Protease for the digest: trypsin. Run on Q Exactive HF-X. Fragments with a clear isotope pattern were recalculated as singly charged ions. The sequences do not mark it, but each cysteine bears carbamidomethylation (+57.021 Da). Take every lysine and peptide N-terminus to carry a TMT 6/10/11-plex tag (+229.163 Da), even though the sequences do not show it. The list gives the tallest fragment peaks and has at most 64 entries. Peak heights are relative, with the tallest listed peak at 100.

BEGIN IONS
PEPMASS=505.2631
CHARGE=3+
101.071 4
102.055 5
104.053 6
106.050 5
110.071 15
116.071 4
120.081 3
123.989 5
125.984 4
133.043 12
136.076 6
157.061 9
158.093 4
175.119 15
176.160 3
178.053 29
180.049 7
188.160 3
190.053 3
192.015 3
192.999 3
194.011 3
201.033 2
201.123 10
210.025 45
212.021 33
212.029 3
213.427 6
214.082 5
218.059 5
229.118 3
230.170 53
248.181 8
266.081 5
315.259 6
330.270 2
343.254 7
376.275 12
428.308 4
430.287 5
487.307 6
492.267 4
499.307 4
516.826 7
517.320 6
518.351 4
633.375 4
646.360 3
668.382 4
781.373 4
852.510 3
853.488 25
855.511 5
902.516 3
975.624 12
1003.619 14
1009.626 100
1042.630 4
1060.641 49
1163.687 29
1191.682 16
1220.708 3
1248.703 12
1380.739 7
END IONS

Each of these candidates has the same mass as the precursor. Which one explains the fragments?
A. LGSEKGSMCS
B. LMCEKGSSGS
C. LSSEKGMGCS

(C)

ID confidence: confident, 99%
Ions assigned:
m/z 230.170: whole tag
m/z 1060.641: b6
m/z 1163.687: a7
m/z 1191.682: b7
m/z 1003.619: b5
m/z 975.624: a5
m/z 1248.703: b8
m/z 133.043: imm(C(cam))
m/z 343.254: b1
m/z 315.259: a1
m/z 517.320: b3
m/z 104.053: imm(M)
m/z 430.287: b2
m/z 266.081: y2
m/z 106.050: y1
m/z 102.055: imm(E)
m/z 1042.630: b6-18
m/z 499.307: b3-18
m/z 1220.708: a8
m/z 646.360: b4